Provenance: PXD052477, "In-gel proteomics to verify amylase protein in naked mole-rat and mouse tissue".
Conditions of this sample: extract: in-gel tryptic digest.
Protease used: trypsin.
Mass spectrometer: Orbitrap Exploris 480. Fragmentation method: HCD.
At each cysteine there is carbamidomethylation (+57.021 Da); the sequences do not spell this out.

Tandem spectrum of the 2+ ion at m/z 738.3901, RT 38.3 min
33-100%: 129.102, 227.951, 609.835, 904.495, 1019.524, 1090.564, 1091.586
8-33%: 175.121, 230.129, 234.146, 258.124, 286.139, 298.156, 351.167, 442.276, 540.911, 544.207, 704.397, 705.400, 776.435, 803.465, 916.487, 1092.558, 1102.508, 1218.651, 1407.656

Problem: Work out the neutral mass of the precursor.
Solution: Taking the proton mass 1.00728 off the m/z and then multiplying by 2 gives 1474.766 Da.

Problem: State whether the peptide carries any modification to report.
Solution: No, none.

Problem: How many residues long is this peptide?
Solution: Length: 13 residues.

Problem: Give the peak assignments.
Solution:
m/z 175.121: y1
m/z 230.129: a2
m/z 258.124: b2
m/z 609.835: y11^2
m/z 705.400: y6
m/z 776.435: y7
m/z 904.495: y8
m/z 1019.524: y9
m/z 1090.564: y10
m/z 1218.651: y11

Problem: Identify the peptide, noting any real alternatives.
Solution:
1. AWKADQAGNVIFR (confidence 99%)

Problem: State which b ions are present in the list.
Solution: b2.